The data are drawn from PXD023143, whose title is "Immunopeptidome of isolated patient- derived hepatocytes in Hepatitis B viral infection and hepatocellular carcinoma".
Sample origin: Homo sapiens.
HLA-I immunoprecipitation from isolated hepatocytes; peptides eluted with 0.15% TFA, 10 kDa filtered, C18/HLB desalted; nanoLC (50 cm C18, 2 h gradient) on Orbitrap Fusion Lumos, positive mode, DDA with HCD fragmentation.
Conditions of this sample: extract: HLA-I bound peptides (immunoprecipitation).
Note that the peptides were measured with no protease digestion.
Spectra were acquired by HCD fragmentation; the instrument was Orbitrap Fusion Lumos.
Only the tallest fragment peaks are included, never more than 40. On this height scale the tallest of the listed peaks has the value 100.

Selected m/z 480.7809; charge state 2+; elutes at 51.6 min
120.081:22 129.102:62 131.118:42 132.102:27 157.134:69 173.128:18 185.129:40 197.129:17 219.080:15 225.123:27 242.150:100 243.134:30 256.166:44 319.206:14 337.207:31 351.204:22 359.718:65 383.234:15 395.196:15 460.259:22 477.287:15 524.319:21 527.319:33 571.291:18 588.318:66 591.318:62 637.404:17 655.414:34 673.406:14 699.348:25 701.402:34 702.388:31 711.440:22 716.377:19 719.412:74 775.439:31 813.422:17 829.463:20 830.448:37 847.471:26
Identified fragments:
m/z 132.102: y(1)
m/z 591.318: y(5)
m/z 719.412: y(6)
m/z 847.471: y(7)
m/z 242.150: b(2)
m/z 588.318: b(5)
m/z 701.402: b(6)
m/z 351.204: b(6)^2
m/z 829.463: b(7)
m/z 243.134: y(2)-17
m/z 527.319: y(5)-64
m/z 655.414: y(6)-64
m/z 702.388: y(6)-17
m/z 830.448: y(7)-17
m/z 225.123: b(2)-17
m/z 524.319: b(5)-64
m/z 571.291: b(5)-17
m/z 637.404: b(6)-64
m/z 673.406: a(6)
m/z 219.080: internal-AM[Oxidation]
m/z 460.259: internal-KAM[Oxidation]L
Peptide: LQKAM[Oxidation]LQL
How sure: 99%
Competing matches: none close
Mods: oxidation on M5
Monoisotopic mass: 959.5474 Da
Precursor error: -0.1 ppm
Backbone bonds with an ion: 6 of 7
Protein: Interferon-induced GTP-binding protein Mx1 (MX1, P20591)
Residues: 612-619
Residues the ladder does not order: A4-M5